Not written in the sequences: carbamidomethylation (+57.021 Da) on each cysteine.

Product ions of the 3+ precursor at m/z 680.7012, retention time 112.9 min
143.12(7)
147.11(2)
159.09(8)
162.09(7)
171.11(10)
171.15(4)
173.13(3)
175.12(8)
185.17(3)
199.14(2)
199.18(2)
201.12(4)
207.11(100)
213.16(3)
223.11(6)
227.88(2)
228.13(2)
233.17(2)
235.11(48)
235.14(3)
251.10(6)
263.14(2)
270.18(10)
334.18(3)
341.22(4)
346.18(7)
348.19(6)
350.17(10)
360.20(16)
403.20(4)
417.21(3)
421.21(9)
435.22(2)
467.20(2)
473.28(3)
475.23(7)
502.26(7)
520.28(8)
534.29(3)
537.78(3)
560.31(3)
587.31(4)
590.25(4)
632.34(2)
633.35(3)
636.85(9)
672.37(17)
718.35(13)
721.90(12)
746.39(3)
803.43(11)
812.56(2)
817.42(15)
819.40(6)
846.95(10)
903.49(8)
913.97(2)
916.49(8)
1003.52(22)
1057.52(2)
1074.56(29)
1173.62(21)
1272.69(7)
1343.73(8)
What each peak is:
VA-CO internal 143.12
VA internal 171.11
VV-CO internal 171.15
LS-CO internal 173.13
y1 175.12
VV internal 199.14
LS internal 201.12
a2 207.11
SY-CO internal 223.11
b2 235.11
YV-CO internal 235.14
SY internal 251.10
YV internal 263.14
VAV internal 270.18
YVA internal 334.18
AVVA internal 341.22
b3 348.19
SYV internal 350.17
y3 360.20
b4-H2O 417.21
SYVA internal 421.21
b4 435.22
y4 475.23
y9++ 502.26
y10++ 537.78
y11++ 587.31
y5 590.25
y12++ 636.85
y13++ 672.37
y6 718.35
y14++ 721.90
y15++ 803.43
y7 817.42
y16++ 846.95
y17++ 903.49
y8 916.49
y9 1003.52
y10-NH3 1057.52
y10 1074.56
y11 1173.62
y12 1272.69
y13 1343.73
Suggested sequence: SFLSYVAVVASVVKDDQGR
Confidence: probable, 90%
Chemical formula: C91H146N24O29; Theoretical neutral mass: 2039.0688 Da; Precursor error: +6.4 ppm; Bond coverage: 16 of 18; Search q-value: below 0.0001; From protein: Isoquinoline 1-oxidoreductase, beta subunit (iorB, Q1D2Y3); Position in protein: 618-636; Measured neutral mass: 2039.082 Da; Order not fixed by the main ion series: S1-F2, Q17-G18

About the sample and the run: Sample from Myxococcus xanthus DK 1622. Conditions of this sample: strain: DK1622 derivative. The protein sample was treated with trypsin for digestion. Run on Q Exactive.